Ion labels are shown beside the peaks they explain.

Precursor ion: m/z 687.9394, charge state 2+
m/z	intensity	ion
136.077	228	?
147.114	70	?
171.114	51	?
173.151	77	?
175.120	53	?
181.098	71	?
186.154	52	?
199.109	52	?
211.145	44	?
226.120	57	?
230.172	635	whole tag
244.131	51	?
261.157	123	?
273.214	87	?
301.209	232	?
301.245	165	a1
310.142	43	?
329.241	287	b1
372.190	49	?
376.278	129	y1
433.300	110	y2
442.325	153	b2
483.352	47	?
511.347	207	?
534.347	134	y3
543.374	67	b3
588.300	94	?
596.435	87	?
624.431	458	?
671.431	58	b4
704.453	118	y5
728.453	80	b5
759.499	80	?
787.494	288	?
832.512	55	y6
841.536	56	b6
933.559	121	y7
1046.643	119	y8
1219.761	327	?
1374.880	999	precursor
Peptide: [TMT6plex]-VITQGITGK[TMT6plex] (99%)
Chemical formula: C56[13C]8H113N13[15N]2O17
Calculated monoisotopic mass: 1373.8648 Da
Intensity explained: 53%
Cleavages seen: 8 of 8
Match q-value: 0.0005
Species: Cupriavidus necator
Neutral mass: 1373.864 Da

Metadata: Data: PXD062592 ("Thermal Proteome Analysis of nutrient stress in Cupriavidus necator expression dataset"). This one is from Cupriavidus necator H16. The sample: strain: H16; material: cells. The protease used was trypsin. Tandem mass spectra were obtained on Q Exactive. Fragment m/z values are singly charged equivalents where a charge could be assigned, and as recorded otherwise.